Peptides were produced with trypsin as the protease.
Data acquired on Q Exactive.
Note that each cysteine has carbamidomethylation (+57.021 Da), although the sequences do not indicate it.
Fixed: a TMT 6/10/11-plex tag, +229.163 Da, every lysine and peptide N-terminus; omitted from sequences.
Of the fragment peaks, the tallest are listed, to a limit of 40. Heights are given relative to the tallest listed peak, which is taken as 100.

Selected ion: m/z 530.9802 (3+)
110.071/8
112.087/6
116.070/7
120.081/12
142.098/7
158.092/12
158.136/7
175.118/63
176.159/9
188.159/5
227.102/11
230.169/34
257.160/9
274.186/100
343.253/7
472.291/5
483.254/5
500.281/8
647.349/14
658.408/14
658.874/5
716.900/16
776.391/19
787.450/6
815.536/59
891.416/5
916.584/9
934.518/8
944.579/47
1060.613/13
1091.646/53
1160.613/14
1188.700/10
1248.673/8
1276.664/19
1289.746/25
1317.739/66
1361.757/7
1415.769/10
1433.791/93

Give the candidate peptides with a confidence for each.
LKDEFPEVR
Probability correct: 0.99

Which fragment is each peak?
112.087 [Imm-R-17], 120.081 [Imm-F], 158.092 [y1-17], 175.118 [y1], 227.102 [internal PE], 230.169 [intact tag], 257.160 [y2-17], 274.186 [y2], 343.253 [b1], 483.254 [y4-17], 500.281 [y4], 647.349 [y5], 776.391 [y6], 815.536 [b3], 891.416 [y7], 916.584 [a4], 944.579 [b4], 1091.646 [b5], 1188.700 [b6], 1248.673 [y8], 1289.746 [a7], 1317.739 [b7]